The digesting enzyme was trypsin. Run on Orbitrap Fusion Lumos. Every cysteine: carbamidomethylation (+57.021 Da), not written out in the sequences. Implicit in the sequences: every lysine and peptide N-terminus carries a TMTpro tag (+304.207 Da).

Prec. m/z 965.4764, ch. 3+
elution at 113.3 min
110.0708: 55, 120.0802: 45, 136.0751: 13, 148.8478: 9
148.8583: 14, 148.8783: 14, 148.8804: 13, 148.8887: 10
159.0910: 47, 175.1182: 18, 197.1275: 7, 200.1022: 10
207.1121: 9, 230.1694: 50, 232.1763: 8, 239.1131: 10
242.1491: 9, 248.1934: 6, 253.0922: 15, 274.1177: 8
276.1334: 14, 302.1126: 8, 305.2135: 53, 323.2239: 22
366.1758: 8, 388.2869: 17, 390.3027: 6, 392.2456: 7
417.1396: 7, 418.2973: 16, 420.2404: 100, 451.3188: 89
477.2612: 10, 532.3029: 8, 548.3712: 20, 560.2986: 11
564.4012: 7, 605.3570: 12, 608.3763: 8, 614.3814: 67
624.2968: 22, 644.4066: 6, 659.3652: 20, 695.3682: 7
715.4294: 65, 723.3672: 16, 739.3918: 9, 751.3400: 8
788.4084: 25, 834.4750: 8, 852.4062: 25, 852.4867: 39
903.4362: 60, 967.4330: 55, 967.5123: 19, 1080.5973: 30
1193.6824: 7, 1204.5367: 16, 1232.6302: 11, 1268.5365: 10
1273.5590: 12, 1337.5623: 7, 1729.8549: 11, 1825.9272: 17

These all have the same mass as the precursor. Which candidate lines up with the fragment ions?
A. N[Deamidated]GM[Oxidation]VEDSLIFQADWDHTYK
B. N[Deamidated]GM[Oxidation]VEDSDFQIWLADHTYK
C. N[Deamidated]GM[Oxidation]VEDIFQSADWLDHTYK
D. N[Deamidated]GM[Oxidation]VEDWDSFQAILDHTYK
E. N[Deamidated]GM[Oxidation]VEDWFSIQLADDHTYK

Option D, N[Deamidated]GM[Oxidation]VEDWDSFQAILDHTYK.

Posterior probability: 0.99
Peak labels: {"H immonium": 110.0708, "F immonium": 120.0802, "Y immonium": 136.0751, "W immonium": 159.0910, "int(QA)": 200.1022, "int(HT)": 239.1131, "int(DH)": 253.0922, "int(DW-CO)": 274.1177, "int(FQ)": 276.1334, "int(DW)": 302.1126, "cleaved tag": 305.2135, "int(LDH)": 366.1758, "a1": 392.2456, "int(DWD)": 417.1396, "b1": 420.2404, "y1": 451.3188, "b2": 477.2612, "b3-CH4SO": 560.2986, "y2": 614.3814, "b3": 624.2968, "b4-CH4SO": 659.3652, "a4": 695.3682, "y3": 715.4294, "b4": 723.3672, "b5-CH4SO": 788.4084, "y4-H2O": 834.4750, "b5": 852.4062, "y4": 852.4867, "b6-CH4SO": 903.4362, "b6": 967.4330, "y5": 967.5123, "y6": 1080.5973, "y7": 1193.6824, "b8-CH4SO": 1204.5367, "b8": 1268.5365, "b9-H2O": 1337.5623}